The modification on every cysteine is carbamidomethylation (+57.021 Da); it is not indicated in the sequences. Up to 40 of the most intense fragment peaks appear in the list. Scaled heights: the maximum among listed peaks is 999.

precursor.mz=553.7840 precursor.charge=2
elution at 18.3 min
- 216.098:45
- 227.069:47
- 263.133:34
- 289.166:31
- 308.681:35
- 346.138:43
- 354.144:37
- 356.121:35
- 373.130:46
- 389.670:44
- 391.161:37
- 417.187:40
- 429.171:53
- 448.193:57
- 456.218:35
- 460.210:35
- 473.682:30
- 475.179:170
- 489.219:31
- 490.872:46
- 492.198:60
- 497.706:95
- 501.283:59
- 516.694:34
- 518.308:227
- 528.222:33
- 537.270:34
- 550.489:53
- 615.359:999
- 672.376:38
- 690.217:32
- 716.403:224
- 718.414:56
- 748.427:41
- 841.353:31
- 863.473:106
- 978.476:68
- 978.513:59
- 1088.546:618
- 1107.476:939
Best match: QDFTPPFVR (very strong, 99%)
Formula: C52H75N13O14
Error: -2.0 ppm
Matched intensity: 42%
Backbone bonds with an ion: 5 of 8
From protein: NADH-quinone oxidoreductase subunit H (nuoH, B2ULY6)
Fragment ions:
- 216.098:45 = a2
- 227.069:47 = b2-NH3
- 263.133:34 = ?
- 289.166:31 = ?
- 308.681:35 = ?
- 346.138:43 = ?
- 354.144:37 = ?
- 356.121:35 = ?
- 373.130:46 = ?
- 389.670:44 = ?
- 391.161:37 = b3
- 417.187:40 = ?
- 429.171:53 = ?
- 448.193:57 = ?
- 456.218:35 = ?
- 460.210:35 = ?
- 473.682:30 = ?
- 475.179:170 = b4-NH3
- 489.219:31 = ?
- 490.872:46 = ?
- 492.198:60 = ?
- 497.706:95 = ?
- 501.283:59 = y4-NH3
- 516.694:34 = ?
- 518.308:227 = y4
- 528.222:33 = ?
- 537.270:34 = ?
- 550.489:53 = ?
- 615.359:999 = y5
- 672.376:38 = ?
- 690.217:32 = ?
- 716.403:224 = y6
- 718.414:56 = ?
- 748.427:41 = ?
- 841.353:31 = ?
- 863.473:106 = y7
- 978.476:68 = ?
- 978.513:59 = y8
- 1088.546:618 = ?
- 1107.476:939 = ?

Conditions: The analysed material came from Akkermansia muciniphila ATCC BAA-835. Sample conditions: strain: ATCC BAA-835; treatment: monoculture; medium: BHI base medium; material: cell pellet; time: 24 h. Proteins were subjected to digestion with trypsin. The peptides were measured on timsTOF Pro.